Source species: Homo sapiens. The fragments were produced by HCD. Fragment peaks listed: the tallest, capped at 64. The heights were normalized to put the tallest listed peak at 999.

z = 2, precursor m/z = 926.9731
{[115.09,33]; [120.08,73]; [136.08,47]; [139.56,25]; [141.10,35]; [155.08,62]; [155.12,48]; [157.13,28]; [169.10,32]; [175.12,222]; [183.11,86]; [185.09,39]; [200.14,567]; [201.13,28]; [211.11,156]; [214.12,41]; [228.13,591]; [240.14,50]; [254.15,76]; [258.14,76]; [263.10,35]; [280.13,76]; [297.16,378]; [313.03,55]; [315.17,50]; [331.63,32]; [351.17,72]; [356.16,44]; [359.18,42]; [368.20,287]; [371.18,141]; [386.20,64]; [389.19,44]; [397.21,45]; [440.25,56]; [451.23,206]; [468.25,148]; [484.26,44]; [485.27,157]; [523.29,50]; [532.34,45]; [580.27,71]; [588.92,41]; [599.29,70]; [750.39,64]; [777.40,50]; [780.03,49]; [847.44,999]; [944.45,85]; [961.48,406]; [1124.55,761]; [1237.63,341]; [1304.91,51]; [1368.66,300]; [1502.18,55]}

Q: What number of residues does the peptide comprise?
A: The peptide is 16 residues long.

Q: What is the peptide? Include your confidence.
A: NLSAVMLYNPGLEFER, near certain, 99%

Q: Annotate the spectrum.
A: Imm-F at 120.08; Imm-Y at 136.08; int. PG at 155.08; y1 at 175.12; int. LS-H2O at 183.11; a2 at 200.14; int. LS at 201.13; b2-NH3 at 211.11; b2 at 228.13; int. SAV-H2O at 240.14; int. SAV at 258.14; b3-H2O at 297.16; b3 at 315.17; b4-H2O at 368.20; b4 at 386.20; int. SAVM at 389.19; int. PGLE at 397.21; y3 at 451.23; b5-NH3 at 468.25; b5 at 485.27; y4 at 580.27; b6-NH3 at 599.29; y7 at 847.44; y8-NH3 at 944.45; y8 at 961.48; y9 at 1124.55; y10 at 1237.63; y11 at 1368.66